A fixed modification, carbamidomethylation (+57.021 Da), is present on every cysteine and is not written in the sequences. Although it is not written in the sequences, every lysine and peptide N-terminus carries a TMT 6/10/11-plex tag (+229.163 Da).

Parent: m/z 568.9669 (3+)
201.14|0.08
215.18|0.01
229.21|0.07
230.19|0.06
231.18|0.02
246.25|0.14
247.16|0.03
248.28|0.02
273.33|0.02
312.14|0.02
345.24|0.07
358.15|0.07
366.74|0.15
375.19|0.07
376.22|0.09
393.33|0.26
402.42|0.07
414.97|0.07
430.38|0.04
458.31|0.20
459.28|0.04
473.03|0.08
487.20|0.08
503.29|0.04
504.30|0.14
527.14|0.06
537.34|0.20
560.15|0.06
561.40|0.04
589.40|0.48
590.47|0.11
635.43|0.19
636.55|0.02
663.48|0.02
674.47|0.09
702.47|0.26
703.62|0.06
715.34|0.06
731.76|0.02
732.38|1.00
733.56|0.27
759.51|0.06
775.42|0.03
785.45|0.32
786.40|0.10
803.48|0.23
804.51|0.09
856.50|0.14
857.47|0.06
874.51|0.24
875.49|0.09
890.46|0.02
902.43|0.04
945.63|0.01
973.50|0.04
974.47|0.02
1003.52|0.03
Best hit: DIMLTAVPMEEAR (prob. 0.99)
Modified residues: only the fixed ones; Theoretical neutral mass: 1703.8789 Da; Intensity explained: 77%; Bond coverage: 11 of 12; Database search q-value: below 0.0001; Source protein: Cadherin-related family member 5 (Cdhr5, Q8VHF2); Taxon: Mus musculus; Precursor neutral mass: 1703.879 Da; Order not fixed by the main ion series: A12-R13
Matched peaks: 246.25: y2; 375.19: y3; 504.30: y4; 635.43: y5; 732.38: y6; 366.74: y6^2+; 902.43: y8; 1003.52: y9; 345.24: b1; 458.31: b2; 589.40: b3; 702.47: b4; 803.48: b5; 874.51: b6; 973.50: b7; 229.21: y2-17; 715.34: y6-17; 785.45: b5-18; 856.50: b6-18; 430.38: a2; 561.40: a3; 674.47: a4; 459.28: b2 iso1; 590.47: b3 iso1; 636.55: y5 iso1; 703.62: b4 iso1; 733.56: y6 iso1; 786.40: b5-18 iso1; 804.51: b5 iso1; 857.47: b6-18 iso1; 875.49: b6 iso1; 974.47: b7 iso1

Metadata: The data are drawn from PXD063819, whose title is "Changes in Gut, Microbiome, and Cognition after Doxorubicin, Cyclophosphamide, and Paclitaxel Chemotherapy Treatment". Sample from Mus musculus. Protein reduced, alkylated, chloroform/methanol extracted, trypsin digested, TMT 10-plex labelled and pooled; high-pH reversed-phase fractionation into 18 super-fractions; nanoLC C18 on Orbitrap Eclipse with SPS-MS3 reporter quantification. Enzyme used for proteolysis: trypsin. Which instrument? Orbitrap Eclipse. Fragment tolerance: 0.5 m/z.